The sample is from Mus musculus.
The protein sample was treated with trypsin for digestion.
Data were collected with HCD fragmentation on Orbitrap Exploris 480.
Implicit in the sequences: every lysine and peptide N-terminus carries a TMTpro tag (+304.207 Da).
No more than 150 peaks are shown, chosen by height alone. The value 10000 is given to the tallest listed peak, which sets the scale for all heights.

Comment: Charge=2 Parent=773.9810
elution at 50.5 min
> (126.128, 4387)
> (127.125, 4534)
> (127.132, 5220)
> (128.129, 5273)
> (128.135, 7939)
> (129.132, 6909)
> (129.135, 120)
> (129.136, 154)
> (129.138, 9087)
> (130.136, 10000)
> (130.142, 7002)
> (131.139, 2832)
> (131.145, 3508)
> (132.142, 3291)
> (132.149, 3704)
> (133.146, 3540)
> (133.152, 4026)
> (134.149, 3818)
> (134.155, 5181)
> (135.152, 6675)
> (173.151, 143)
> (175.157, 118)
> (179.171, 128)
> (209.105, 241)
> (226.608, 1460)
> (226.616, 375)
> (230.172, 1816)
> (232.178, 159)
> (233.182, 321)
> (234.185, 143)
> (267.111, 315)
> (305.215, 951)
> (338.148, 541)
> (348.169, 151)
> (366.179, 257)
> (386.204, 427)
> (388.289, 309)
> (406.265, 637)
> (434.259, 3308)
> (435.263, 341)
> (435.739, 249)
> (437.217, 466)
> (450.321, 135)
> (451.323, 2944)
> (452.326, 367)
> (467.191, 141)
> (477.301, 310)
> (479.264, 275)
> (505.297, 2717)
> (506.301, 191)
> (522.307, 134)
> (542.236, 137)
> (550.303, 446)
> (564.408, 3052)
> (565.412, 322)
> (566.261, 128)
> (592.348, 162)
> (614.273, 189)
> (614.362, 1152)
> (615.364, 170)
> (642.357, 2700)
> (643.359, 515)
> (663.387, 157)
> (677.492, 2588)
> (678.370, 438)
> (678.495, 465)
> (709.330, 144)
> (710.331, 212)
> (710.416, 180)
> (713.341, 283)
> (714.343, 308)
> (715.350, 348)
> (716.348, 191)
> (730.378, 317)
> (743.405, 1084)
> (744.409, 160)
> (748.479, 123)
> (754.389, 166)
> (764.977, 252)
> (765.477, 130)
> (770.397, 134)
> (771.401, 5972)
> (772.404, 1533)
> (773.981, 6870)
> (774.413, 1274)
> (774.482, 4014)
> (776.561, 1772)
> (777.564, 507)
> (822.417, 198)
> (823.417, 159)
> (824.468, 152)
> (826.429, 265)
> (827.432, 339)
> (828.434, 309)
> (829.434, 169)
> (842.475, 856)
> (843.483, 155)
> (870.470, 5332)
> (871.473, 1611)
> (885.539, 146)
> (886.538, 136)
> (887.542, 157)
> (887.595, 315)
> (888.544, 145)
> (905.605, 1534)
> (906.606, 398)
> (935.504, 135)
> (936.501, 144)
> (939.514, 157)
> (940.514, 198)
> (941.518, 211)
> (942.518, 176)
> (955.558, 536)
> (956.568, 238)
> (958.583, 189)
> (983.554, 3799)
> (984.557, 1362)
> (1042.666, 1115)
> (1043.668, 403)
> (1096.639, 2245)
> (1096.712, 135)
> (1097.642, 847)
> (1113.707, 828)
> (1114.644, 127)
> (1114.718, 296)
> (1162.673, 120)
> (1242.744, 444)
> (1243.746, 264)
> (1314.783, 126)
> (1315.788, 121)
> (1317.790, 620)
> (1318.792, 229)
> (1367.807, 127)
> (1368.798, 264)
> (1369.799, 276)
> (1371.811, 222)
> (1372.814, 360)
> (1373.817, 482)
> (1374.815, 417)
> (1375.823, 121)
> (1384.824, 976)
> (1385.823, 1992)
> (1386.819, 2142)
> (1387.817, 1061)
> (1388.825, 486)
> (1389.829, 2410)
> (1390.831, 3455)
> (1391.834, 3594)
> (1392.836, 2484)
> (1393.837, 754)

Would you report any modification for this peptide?
No modification to report.

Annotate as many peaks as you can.
mz,ion
451.323,y1
564.408,y2
677.492,y3
776.561,y4
905.605,y5
1042.666,y6
1113.707,y7
434.259,b1
505.297,b2
642.357,b3
771.401,b4
386.204,b4^2+
870.470,b5
435.739,b5^2+
983.554,b6
1096.639,b7
887.595,y5-H2O
406.265,a1
477.301,a2
614.362,a3
743.405,a4
842.475,a5
955.558,a6
764.977,precursor-H2O^2+
773.981,precursor^2+
209.105,internal AH
267.111,internal HE
338.148,internal AHE
348.169,internal HEV-H2O
366.179,internal HEV
437.217,internal AHEV
479.264,internal HEVI
305.215,intact tag
126.128,reporter
127.125,reporter
127.132,reporter
128.129,reporter
128.135,reporter
129.132,reporter
129.135,reporter
129.136,reporter
129.138,reporter
130.136,reporter
130.142,reporter
131.139,reporter
131.145,reporter
132.142,reporter
132.149,reporter
133.146,reporter
133.152,reporter
134.149,reporter
134.155,reporter
135.152,reporter
435.263,b1 M+1
452.326,y1 M+1
506.301,b2 M+1
565.412,y2 M+1
615.364,a3 M+1
643.359,b3 M+1
678.495,y3 M+1
744.409,a4 M+1
765.477,precursor-H2O^2+ M+1
772.404,b4 M+1
774.482,precursor^2+ M+1
777.564,y4 M+1
843.483,a5 M+1
871.473,b5 M+1
906.606,y5 M+1
956.568,a6 M+1
984.557,b6 M+1
1043.668,y6 M+1
1097.642,b7 M+1
1114.718,y7 M+1

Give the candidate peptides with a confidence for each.
  EAHEVILK, probability 0.99

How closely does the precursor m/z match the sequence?
Calculated m/z 773.9761 implies an error of +6.4 ppm.